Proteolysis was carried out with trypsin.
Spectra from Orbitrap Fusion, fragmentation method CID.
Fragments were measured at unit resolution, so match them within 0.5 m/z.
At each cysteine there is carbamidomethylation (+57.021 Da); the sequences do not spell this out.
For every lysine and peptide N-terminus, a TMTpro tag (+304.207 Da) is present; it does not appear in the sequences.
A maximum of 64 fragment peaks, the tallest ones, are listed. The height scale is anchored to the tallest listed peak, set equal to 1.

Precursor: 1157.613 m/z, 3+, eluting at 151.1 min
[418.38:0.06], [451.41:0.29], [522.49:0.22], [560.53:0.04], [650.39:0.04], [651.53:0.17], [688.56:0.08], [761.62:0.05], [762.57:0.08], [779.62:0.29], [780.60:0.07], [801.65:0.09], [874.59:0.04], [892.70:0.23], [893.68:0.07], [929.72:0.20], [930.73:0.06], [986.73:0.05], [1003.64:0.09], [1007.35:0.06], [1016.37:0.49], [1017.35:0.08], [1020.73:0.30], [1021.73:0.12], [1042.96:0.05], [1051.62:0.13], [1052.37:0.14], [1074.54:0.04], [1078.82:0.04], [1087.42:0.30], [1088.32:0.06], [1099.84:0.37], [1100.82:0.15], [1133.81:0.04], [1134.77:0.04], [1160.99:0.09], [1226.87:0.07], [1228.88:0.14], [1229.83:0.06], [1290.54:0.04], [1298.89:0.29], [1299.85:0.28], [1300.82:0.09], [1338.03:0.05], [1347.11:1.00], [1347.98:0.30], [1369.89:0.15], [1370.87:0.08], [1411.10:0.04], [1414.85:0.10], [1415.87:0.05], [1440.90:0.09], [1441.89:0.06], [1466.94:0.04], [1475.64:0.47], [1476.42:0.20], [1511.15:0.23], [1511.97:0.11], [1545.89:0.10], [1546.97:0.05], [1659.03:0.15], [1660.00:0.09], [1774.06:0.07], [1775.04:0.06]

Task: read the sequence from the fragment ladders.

Converting the precursor at m/z 1157.613 (3+) to neutral mass gives 3469.817 Da.

With water plus a proton (19.018) as the starting point, the y ladder from the C-terminus reads:
y1 451.41: +432.39 = K(+304.21)
y2 522.49: +71.08 = A
y3 651.53: +129.04 = E
y4 779.62: +128.09 = Q
y5 892.70: +113.08 = L/I
y6 1020.73: +128.03 = Q
y8 1298.89: +278.16 = a gap that could be D + Y, or F + M, or M + M(+15.99)
y9 1369.89: +71.00 = A
y10 1440.90: +71.01 = A
MH+ - last y ion: 2029.92 = residues not identified by this step

With a proton (1.007) as the starting point, the b ladder from the N-terminus reads:
b1 418.38: +417.37 = L/I with the terminal +304.21
b3 560.53: +142.15 = maybe A + A
b4 688.56: +128.03 = Q
b5 801.65: +113.09 = L/I
b6 929.72: +128.07 = Q
b7 986.73: +57.01 = G
b8 1099.84: +113.11 = L/I
b9 1228.88: +129.04 = E
b 1414.85: +185.97 = a gap that could be W, or A + D, or E + G, or S + V
b 1545.89: +131.04 = M
b 1659.03: +113.14 = L/I
b 1774.06: +115.03 = D

Between the cleavages of b 1774.06 and y 1440.90, by the precursor mass: 256.87 = a gap that could be A + W, or C(+57.02) + P, or E + Q, or R + T

These singly charged ions give only part of the sequence: L{142.15}QLQGLE{185.97}MLD{256.87}AA{278.16}QLQEAK. I and L are not distinguished.

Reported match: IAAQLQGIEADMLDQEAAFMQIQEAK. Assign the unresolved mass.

142.15: AA, 142.074 by calculation
185.97: AD, 186.064 by calculation
256.87: QE, 257.101 by calculation
278.16: FM, 278.109 by calculation
Calculated mass 3469.808 Da; observed 3469.817 Da.

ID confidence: secure, 99%
Peak labels: 418.38: b1, 451.41: y1, 522.49: y2, 560.53: b3, 651.53: y3, 688.56: b4, 761.62: y4-H2O, 762.57: y4-NH3, 779.62: y4, 780.60: y4 13C, 801.65: b5, 874.59: y5-H2O, 892.70: y5, 893.68: y5 13C, 929.72: b6, 930.73: b6 13C, 986.73: b7, 1003.64: y6-NH3, 1007.35: b16-H2O++, 1016.37: b16++, 1020.73: y6, 1021.73: y6 13C, 1051.62: b17++, 1087.42: b18++, 1099.84: b8, 1100.82: b8 13C, 1133.81: y7-H2O, 1160.99: b19++, 1228.88: b9, 1229.83: b9 13C, 1290.54: b21++, 1298.89: y8, 1338.03: b22-H2O++, 1347.11: b22++, 1369.89: y9, 1370.87: y9 13C, 1411.10: b23++, 1414.85: b11, 1415.87: b11 13C, 1440.90: y10, 1441.89: y10 13C, 1475.64: b24++, 1511.15: b25++, 1545.89: b12, 1546.97: b12 13C, 1659.03: b13, 1660.00: b13 13C, 1774.06: b14, 1775.04: b14 13C